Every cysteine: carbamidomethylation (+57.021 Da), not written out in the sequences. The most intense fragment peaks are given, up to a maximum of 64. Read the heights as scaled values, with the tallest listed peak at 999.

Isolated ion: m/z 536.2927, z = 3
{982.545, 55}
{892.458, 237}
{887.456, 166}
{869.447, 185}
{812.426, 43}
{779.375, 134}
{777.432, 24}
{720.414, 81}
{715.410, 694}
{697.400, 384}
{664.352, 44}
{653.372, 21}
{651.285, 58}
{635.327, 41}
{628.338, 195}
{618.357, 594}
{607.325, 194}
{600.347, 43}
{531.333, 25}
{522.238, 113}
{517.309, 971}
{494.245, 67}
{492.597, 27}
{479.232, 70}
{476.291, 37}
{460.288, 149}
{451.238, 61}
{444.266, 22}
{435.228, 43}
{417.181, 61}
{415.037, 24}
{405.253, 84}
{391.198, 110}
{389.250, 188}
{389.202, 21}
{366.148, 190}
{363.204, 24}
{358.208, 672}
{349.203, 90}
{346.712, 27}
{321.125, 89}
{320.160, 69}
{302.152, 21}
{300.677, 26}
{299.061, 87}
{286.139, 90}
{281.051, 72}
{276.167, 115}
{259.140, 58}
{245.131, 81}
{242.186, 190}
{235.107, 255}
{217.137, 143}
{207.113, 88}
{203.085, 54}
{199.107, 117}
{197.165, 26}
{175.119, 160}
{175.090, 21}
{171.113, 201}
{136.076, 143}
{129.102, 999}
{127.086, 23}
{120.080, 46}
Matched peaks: 175.119 y1 +R; 276.167 y2 +T; 389.250 y3 +L; 460.288 y4 +A; 517.309 y5 +G; 618.357 y6 +T; 715.410 y7 +P; 358.208 y7 2+; 887.456 y9 +GD; 242.186 b2 +IK; 405.253 b3 +Y; 476.291 b4 +A; 607.325 b5 +M; 720.414 b6 +I; 777.432 b7 +G; 892.458 b8 +D; 259.140 y2-NH3; 600.347 y6-H2O; 300.677 y6-H2O 2+; 697.400 y7-H2O; 349.203 y7-H2O 2+; 812.426 y8-H2O; 869.447 y9-H2O; 435.228 y9-H2O 2+; 171.113 IG internal; 175.090 AM-CO internal; 199.107 PT internal; 203.085 AM internal; 207.113 YA-CO internal; 217.137 MI-CO internal; 235.107 YA internal; 245.131 MI internal; 286.139 IGD internal; 302.152 MIG internal; 363.204 KYA internal; 366.148 YAM internal; 417.181 MIGD internal; 479.232 YAMI internal; 494.245 KYAM internal; 136.076 Imm-Y
Suggested sequence: IKYAMIGDPTGALTR
Probability correct: 0.99
Modified residues: none | Calculated mass: 1605.8549 Da | Precursor error: +0.9 ppm | Matched intensity: 75% | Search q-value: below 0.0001 | Protein's organism: Escherichia coli | Measured neutral mass: 1605.856 Da

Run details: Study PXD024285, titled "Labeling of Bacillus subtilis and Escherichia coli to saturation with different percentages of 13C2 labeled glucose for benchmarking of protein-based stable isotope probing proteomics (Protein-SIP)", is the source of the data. Species listed for the study: Escherichia coli and Bacillus subtilis subsp. subtilis 6051-HGW. Experimental condition: strain: K12; material: cells; medium: M9 minimal medium with glucose; treatment: glucose-2-13C labeling; dose: 0% 13C2 glucose (natural abundance). Protease for the digest: trypsin. Instrument: Q Exactive Plus; fragmentation: HCD.